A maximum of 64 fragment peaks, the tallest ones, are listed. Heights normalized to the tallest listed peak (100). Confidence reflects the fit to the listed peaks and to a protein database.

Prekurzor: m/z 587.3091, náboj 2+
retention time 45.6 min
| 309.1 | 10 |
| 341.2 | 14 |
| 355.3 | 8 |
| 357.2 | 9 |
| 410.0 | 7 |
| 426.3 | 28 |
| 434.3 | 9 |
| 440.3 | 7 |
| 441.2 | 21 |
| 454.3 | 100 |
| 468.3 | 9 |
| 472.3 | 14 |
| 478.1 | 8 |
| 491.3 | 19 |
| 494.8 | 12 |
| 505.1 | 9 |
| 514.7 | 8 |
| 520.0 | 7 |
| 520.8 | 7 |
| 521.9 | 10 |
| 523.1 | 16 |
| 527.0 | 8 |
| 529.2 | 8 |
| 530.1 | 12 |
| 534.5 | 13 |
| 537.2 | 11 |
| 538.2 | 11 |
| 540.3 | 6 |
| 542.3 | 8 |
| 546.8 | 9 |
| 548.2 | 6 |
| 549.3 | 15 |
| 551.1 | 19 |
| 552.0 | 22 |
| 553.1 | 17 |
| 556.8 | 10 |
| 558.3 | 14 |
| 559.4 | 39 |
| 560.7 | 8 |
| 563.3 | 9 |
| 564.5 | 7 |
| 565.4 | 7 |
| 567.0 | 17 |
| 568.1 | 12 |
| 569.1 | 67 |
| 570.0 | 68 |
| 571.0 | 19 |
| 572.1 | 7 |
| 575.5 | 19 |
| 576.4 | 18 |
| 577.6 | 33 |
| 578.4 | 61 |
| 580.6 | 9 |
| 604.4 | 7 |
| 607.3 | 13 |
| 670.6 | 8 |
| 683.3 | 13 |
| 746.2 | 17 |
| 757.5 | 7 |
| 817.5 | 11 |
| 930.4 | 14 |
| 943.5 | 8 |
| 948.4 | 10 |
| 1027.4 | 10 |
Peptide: DQLAAALGSAEK
Posterior probability: 99%
Modifications: none
Molecular formula: C49H84N14O19
Theoretical neutral mass: 1172.6037 Da
Share of listed intensity explained: 26%
Bonds covered: 7 of 11
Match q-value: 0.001
Fragment matches: 357.2 [b3], 410.0 [b4-H2O], 434.3 [y4], 491.3 [y5], 520.8 [y11-H2O(2+)], 570.0 [b6], 571.0 [b6 iso1], 578.4 [parent-H2O(2+)], 604.4 [y6], 683.3 [b7], 746.2 [y8], 817.5 [y9], 930.4 [y10], 1027.4 [b11]

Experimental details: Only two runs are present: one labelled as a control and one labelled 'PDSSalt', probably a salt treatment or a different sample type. Proteins were proteolysed with trypsin. Fragmentation used: CID. Fragment m/z values are accurate only to about 0.5.